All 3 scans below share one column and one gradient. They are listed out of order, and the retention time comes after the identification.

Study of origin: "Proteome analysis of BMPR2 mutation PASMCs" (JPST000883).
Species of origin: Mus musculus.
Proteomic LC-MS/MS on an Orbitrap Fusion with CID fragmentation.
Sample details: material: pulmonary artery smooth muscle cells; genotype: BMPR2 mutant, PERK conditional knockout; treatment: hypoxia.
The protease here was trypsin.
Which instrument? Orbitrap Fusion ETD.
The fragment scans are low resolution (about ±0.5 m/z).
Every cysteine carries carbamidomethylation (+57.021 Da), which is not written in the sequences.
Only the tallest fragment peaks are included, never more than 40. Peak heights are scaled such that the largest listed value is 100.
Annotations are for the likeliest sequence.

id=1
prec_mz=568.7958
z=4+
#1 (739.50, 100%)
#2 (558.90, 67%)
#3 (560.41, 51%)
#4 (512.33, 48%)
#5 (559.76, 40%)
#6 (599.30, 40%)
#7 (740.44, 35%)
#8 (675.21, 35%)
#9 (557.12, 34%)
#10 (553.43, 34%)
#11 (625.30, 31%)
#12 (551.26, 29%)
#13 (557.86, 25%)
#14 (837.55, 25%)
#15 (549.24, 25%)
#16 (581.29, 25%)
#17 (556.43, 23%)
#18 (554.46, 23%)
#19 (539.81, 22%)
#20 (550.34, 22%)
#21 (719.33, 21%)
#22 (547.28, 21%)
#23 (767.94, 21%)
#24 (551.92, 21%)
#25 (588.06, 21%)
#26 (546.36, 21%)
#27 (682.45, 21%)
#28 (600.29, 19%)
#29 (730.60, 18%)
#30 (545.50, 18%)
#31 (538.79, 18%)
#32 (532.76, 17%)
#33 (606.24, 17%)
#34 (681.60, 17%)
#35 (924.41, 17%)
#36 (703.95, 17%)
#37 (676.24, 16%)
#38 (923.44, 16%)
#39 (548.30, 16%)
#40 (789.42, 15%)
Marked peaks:
| m/z | ion |
|---|---|
| 739.50 | y12++ |
| 558.90 | y14+++ |
| 512.33 | b4 or b9++ |
| 599.30 | b5 |
| 625.30 | y10++ |
| 837.55 | y14++ |
| 581.29 | b5-H2O |
| 600.29 | b5 isotope |
Top hit: REILSPVDIIDRNNHHNMV
P(correct): 99%
Retention time: 49.5 min

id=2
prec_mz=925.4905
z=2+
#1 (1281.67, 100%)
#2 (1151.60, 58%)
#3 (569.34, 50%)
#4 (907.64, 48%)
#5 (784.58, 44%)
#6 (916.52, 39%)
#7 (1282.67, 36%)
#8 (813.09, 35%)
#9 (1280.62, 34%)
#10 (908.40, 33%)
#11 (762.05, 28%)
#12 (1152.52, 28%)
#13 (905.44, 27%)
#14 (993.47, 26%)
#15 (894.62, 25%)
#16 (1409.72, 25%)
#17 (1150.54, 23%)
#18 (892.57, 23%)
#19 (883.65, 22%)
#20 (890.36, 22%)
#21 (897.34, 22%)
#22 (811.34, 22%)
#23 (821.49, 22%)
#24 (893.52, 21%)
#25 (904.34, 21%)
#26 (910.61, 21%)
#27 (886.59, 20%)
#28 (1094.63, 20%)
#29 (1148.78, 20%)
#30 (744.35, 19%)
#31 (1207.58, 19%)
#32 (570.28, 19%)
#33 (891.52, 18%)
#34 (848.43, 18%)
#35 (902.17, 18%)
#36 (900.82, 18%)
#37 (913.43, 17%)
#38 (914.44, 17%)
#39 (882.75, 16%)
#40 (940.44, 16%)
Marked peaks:
| m/z | ion |
|---|---|
| 1151.60 | y10 |
| 916.52 | precursor-H2O++ |
| 1280.62 | y11 |
| 762.05 | y13++ |
| 1152.52 | y10 isotope |
| 993.47 | y8 |
| 1409.72 | y12 |
| 892.57 | y7 |
| 811.34 | y14++ |
| 821.49 | y6 |
| 1094.63 | y9 |
| 570.28 | b5 |
| 940.44 | b9-H2O |
Top hit: EVVLEEGTTAFKNWVK
P(correct): 99%
Retention time: 62.3 min

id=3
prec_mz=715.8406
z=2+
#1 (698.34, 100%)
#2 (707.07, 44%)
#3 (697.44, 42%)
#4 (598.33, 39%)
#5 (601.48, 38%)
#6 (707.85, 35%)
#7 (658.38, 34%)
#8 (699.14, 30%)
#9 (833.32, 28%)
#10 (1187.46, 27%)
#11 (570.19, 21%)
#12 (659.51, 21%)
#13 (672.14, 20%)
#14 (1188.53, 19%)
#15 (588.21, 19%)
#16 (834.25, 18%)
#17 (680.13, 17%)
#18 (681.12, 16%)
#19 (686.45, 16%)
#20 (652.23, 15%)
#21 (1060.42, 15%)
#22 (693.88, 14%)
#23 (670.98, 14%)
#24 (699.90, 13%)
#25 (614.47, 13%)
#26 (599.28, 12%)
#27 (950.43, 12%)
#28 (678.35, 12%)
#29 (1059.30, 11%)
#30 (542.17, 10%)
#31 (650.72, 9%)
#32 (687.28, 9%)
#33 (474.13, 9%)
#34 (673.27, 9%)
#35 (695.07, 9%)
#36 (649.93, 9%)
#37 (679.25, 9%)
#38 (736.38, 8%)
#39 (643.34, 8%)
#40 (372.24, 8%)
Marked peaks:
| m/z | ion |
|---|---|
| 707.07 | precursor-H2O++ |
| 598.33 | y5 |
| 658.38 | y11++ |
| 833.32 | b7 |
| 1187.46 | b10 |
| 1188.53 | b10 isotope |
| 834.25 | b7 isotope |
| 599.28 | y5 isotope |
| 950.43 | y8 |
| 678.35 | b6-H2O |
| 1059.30 | b9 |
| 372.24 | y3 |
Top hit: DSFMSQHPEKPK
P(correct): 99%
Retention time: 15.4 min